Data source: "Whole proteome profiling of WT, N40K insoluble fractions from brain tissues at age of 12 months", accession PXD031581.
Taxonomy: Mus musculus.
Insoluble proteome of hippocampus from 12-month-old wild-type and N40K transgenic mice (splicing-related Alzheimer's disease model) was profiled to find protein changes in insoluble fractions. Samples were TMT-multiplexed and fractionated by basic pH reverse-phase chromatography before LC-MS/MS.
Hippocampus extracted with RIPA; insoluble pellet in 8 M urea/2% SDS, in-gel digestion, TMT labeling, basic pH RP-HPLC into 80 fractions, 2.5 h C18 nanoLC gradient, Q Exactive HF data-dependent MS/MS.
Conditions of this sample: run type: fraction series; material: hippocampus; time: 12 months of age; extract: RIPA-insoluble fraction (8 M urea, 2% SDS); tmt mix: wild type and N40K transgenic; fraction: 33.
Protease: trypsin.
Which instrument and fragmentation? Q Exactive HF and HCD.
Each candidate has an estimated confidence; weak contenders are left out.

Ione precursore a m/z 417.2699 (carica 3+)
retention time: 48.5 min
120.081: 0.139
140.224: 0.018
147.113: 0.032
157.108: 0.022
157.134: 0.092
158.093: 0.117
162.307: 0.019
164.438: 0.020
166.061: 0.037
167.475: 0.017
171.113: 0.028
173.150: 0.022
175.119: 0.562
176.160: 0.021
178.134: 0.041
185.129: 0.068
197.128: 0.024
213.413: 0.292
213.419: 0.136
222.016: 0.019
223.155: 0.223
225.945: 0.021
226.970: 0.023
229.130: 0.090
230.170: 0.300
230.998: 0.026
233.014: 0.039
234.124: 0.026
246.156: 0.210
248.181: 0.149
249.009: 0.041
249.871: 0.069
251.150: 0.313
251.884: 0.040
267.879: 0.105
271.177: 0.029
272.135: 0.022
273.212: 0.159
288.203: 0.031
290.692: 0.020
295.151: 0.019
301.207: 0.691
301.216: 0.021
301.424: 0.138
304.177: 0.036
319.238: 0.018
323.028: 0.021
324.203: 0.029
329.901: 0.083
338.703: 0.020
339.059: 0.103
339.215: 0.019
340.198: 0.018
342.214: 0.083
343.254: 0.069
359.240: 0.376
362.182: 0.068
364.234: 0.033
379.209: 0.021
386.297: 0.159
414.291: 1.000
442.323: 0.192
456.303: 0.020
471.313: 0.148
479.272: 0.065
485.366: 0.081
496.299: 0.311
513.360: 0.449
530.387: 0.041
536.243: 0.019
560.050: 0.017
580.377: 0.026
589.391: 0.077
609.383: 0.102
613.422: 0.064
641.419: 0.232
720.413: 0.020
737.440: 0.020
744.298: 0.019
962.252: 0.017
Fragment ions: y1 +R = 175.119, y2 +A = 246.156, y3 +L = 359.240, y4 +H = 496.299, y5 +L = 609.383, y6 +Q = 737.440, b1 +[+229.1629]-A = 301.207, b2 +L = 414.291, b3 +V = 513.360, b4 +Q = 641.419, y1-H2O = 157.108, y1-NH3 = 158.093, y2-NH3 = 229.130, y3-NH3 = 342.214, y4-NH3 = 479.272, y6-NH3 = 720.413, a1 = 273.212, a2 = 386.297, a3 = 485.366, a4 = 613.422, internal-LA-CO = 157.134, internal-LA = 185.129, internal-LH-CO = 223.155, internal-LH = 251.150, internal-LHL = 364.234, internal-QLH = 379.209, cleaved tag = 230.170
Shortlist:
1. [+229.1629]-ALVQLHLAR	99%
Formula: C54[13C]4H101N16[15N]O13 | Theoretical neutral mass: 1248.7869 Da | Error: +0.8 ppm | Share of listed intensity explained: 68% | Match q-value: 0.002 | Protein: F-box/LRR-repeat protein 15 (Fbxl15, Q91W61) | Residues: 53-61 | Protein's organism: Mus musculus | Neutral mass: 1248.788 Da | Order taken from the database: none